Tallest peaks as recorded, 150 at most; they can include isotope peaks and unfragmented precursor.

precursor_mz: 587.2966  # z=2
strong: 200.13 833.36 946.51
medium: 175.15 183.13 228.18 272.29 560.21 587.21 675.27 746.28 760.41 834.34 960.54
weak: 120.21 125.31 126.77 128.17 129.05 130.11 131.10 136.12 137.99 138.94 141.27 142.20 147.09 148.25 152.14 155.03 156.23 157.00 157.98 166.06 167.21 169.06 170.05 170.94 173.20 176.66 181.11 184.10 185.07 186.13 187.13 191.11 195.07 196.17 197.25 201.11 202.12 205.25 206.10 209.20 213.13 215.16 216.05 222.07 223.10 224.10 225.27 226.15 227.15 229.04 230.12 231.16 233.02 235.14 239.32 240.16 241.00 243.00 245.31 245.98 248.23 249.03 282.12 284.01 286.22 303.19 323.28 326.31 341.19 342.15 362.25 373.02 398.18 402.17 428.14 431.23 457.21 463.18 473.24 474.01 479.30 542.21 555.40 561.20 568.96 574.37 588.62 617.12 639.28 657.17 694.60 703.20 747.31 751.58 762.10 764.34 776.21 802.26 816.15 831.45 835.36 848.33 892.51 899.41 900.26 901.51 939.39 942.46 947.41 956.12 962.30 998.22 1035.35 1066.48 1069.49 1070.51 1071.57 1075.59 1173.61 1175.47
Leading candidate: NLISADEQQR
Conf.: very strong, 99%
PTMs: none
Chemical formula: C47H80N16O19
Calculated mass: 1172.5786 Da
Mass error: +0.1 ppm
Explained intensity: 46%
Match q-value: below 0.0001
From protein: ThiF family protein (MSMEG_2198, A0QUG4)
Position in protein: 107-116
Organism: Mycolicibacterium smegmatis
Fragment annotation: y1 175.15, a2 200.13, b2 228.18, y2 303.19, b3-H2O 323.28, b3 341.19, y3 431.23, y4-H2O 542.21, y4 560.21, y4 iso1 561.20, y5 675.27, y6 746.28, y6 iso1 747.31, y7 833.36, y7 iso1 834.34, y8 946.51, y8 iso1 947.41

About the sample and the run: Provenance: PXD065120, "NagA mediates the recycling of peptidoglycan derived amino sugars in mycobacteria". The biological source of the sample is Mycolicibacterium smegmatis. Sample conditions: material: whole cells; medium: Middlebrook 7H9; time: mid-exponential phase (OD600 0.8); genotype: nagA deletion mutant. The sample was digested using trypsin. Note that the instrument was Orbitrap Fusion. Fragments were measured at unit resolution, so match them within 0.5 m/z.